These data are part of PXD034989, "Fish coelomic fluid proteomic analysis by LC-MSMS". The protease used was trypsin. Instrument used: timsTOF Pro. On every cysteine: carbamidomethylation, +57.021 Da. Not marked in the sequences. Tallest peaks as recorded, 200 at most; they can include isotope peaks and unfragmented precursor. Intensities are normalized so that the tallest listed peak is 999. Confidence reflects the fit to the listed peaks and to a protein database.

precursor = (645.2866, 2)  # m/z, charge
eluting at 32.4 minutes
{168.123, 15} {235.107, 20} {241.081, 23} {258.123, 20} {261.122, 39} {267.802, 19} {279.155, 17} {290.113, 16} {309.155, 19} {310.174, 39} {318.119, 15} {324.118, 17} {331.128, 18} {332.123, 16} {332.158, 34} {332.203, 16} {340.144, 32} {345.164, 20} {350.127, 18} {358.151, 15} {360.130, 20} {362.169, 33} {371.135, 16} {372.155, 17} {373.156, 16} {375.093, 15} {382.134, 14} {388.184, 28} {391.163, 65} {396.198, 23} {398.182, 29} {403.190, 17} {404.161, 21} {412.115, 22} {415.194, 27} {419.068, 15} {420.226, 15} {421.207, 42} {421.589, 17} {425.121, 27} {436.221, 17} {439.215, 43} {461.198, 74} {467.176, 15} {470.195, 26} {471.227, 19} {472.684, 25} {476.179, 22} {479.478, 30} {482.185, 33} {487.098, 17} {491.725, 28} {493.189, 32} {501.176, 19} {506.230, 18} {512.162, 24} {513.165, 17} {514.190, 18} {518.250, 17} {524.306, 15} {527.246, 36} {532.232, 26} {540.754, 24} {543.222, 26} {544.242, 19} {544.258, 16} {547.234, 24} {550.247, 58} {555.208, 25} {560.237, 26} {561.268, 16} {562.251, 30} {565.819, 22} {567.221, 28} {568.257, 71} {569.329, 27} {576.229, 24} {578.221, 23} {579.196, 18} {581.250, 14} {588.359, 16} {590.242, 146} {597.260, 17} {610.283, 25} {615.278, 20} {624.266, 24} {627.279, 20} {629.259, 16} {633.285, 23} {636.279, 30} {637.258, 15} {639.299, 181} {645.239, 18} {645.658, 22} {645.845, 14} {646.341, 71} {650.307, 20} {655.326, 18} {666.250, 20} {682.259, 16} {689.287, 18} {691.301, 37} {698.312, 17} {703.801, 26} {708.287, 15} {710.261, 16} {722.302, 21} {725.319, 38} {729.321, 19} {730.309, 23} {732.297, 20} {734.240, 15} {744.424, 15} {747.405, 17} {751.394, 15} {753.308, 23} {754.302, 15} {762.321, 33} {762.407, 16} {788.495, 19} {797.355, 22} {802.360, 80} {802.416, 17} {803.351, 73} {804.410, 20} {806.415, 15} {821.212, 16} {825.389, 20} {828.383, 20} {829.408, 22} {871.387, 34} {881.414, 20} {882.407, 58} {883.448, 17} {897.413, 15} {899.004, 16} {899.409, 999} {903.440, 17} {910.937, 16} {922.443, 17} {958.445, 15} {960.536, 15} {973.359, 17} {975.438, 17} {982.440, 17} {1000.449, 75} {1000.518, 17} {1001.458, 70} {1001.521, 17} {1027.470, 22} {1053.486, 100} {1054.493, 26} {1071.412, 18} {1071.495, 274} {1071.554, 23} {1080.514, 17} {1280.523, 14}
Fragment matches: 235.107 internal YA | 261.122 internal PY | 290.113 b3 | 310.174 y2 | 332.158 internal PYA | 362.169 internal TPY | 391.163 b4 | 421.207 y3-H2O | 439.215 y3 | 461.198 internal PYAE | 491.725 y8-H2O++ | 493.189 internal YAEE | 527.246 y9-H2O++ | 550.247 y4-H2O | 568.257 y4 | 590.242 internal PYAEE | 636.279 precursor-H2O++ | 639.299 y5 | 753.308 internal PYAEEY | 802.360 y6 | 899.409 y7 | 982.440 y8-H2O | 1000.449 y8 | 1001.458 y8 isotope | 1053.486 y9-H2O | 1054.493 y9-H2O isotope | 1071.495 y9
Assignment: SMATPYAEEYK - almost certain
Formula: C57H84N12O20S
Bonds covered: 8 of 10
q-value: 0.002
Protein: Apolipoprotein A-I-like (LOC113049064, A0A6P6K3S7)
Residues the ladder does not order: S1-M2, Y10-K11